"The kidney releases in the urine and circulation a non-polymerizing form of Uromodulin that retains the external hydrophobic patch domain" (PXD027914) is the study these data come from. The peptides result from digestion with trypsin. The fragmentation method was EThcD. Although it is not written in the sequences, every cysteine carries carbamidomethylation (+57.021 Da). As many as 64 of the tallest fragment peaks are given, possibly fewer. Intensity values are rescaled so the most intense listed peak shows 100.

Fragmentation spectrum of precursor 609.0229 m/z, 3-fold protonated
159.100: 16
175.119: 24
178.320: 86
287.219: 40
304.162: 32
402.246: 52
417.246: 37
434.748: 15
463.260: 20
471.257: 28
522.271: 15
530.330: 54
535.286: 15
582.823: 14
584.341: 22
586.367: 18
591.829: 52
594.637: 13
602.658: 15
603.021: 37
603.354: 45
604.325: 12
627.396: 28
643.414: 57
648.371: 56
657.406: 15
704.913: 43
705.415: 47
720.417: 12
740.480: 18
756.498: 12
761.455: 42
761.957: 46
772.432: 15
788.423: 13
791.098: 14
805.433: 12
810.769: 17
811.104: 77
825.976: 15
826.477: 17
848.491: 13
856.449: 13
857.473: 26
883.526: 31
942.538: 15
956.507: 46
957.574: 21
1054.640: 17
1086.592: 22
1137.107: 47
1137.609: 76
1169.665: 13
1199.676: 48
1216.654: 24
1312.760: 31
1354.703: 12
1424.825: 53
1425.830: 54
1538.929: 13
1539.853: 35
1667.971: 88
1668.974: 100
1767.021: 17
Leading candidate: LRDAIADLGGSLLLLER
Posterior probability: 99%
Modifications: none; Monoisotopic mass: 1824.0469 Da; Precursor mass error: -0.0 ppm; Explained intensity: 71%; Backbone bonds with an ion: 13 of 16; Measured neutral mass: 1824.047 Da; Order taken from the database: L1-R2, A4-I5, G10-S11
Annotated peaks:
175.119 y1
304.162 y2
417.246 y3
530.330 y4
643.414 y5
756.498 y6
957.574 y9
159.100 z1
627.396 z5
740.480 z6
1054.640 z10
1169.665 z11
1424.825 z14
1539.853 z15
434.748 b8++
463.260 b9++
535.286 b11++
591.829 b12++
648.371 b13++
704.913 b14++
761.455 b15++
825.976 b16++
287.219 c2
402.246 c3
586.367 c5
657.406 c6
772.432 c7
942.538 c9
1086.592 c11
1199.676 c12
1312.760 c13
1538.929 c15
1667.971 c16
883.526 y8-NH3
584.341 y11-H2O++
1425.830 z14+H
582.823 b12-H2O++
603.021 prec-H2O+++
603.354 prec-NH3+++
705.415 b14++ iso1
761.957 b15++ iso1
826.477 b16++ iso1
1668.974 c16 iso1